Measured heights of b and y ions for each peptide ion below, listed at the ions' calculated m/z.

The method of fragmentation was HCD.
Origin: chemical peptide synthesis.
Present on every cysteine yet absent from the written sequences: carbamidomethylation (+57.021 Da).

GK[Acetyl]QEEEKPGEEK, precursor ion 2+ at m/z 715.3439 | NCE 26
- peak 559.272 I=100 <y5>
- peak 228.134 I=80 <b2>
- peak 1202.554 I=63 <y10>
- peak 1074.495 I=57 <y9>
- peak 601.780 I=48 <y10²⁺>
- peak 276.155 I=38 <y2>
- peak 1154.532 I=38 <b10>
- peak 687.367 I=36 <y6>
- peak 945.452 I=35 <y8>
- peak 816.410 I=33 <y7>
- peak 743.321 I=32 <b6>
- peak 356.193 I=31 <b3>
- peak 485.235 I=25 <b4>
- peak 614.278 I=22 <b5>
- peak 1283.575 I=18 <b11>
- peak 147.113 I=14 <y1>
- peak 871.416 I=12 <b7>
- peak 686.833 I=11 <y11²⁺>

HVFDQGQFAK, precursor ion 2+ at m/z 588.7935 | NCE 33
- peak 237.135 I=100 <b2>
- peak 940.452 I=84 <y8>
- peak 812.369 I=30 <b7>
- peak 365.218 I=28 <y3>
- peak 1039.521 I=26 <y9>
- peak 678.357 I=25 <y6>
- peak 147.113 I=24 <y1>
- peak 218.150 I=21 <y2>
- peak 550.298 I=18 <y5>
- peak 499.230 I=15 <b4>
- peak 793.384 I=15 <y7>
- peak 627.289 I=13 <b5>
- peak 684.310 I=12 <b6>
- peak 314.148 I=11 <b5²⁺>
- peak 342.659 I=8 <b6²⁺>
- peak 384.203 I=8 <b3>
- peak 959.437 I=8 <b8>
- peak 493.277 I=6 <y4>
- peak 1030.474 I=4 <b9>
- peak 406.688 I=3 <b7²⁺>
- peak 480.222 I=3 <b8²⁺>

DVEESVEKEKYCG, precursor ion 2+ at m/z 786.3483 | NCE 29
- peak 679.301 I=100 <y11²⁺>
- peak 236.070 I=95 <y2>
- peak 215.103 I=83 <b2>
- peak 344.145 I=64 <b3>
- peak 913.408 I=60 <y7>
- peak 1099.509 I=56 <y9>
- peak 784.366 I=48 <y6>
- peak 399.133 I=44 <y3>
- peak 614.779 I=43 <y10²⁺>
- peak 473.188 I=35 <b4>
- peak 527.228 I=33 <y4>
- peak 748.832 I=31 <b12²⁺>
- peak 1012.477 I=30 <y8>
- peak 656.271 I=29 <y5>
- peak 1228.551 I=29 <y10>
- peak 550.258 I=26 <y9²⁺>
- peak 1173.563 I=25 <b10>
- peak 668.817 I=24 <b11²⁺>
- peak 728.835 I=24 <y12²⁺>
- peak 560.220 I=22 <b5>
- peak 1045.468 I=19 <b9>
- peak 1336.627 I=16 <b11>
- peak 1357.594 I=15 <y11>
- peak 788.331 I=10 <b7>
- peak 659.288 I=7 <b6>
- peak 506.742 I=3 <y8²⁺>
- peak 587.285 I=3 <b10²⁺>
- peak 916.426 I=2 <b8>

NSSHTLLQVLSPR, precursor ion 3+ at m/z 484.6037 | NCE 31
- peak 472.288 I=100 <y4>
- peak 359.204 I=93 <y3>
- peak 272.172 I=87 <y2>
- peak 571.356 I=77 <y5>
- peak 175.119 I=45 <y1>
- peak 640.305 I=40 <b6>
- peak 753.389 I=40 <b7>
- peak 699.415 I=36 <y6>
- peak 881.448 I=35 <b8>
- peak 980.516 I=22 <b9>
- peak 377.198 I=16 <b7²⁺>
- peak 812.499 I=14 <y7>
- peak 441.227 I=13 <b8²⁺>
- peak 527.221 I=13 <b5>

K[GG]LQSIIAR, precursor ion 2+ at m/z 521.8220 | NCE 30
- peak 687.415 I=100 <y6>
- peak 559.356 I=43 <y5>
- peak 800.499 I=27 <y7>
- peak 356.229 I=20 <b2>
- peak 359.240 I=19 <y3>
- peak 484.288 I=17 <b3>
- peak 246.156 I=14 <y2>
- peak 175.119 I=9 <y1>
- peak 472.324 I=9 <y4>
- peak 684.404 I=5 <b5>
- peak 571.320 I=3 <b4>
- peak 797.488 I=3 <b6>
- peak 868.525 I=2 <b7>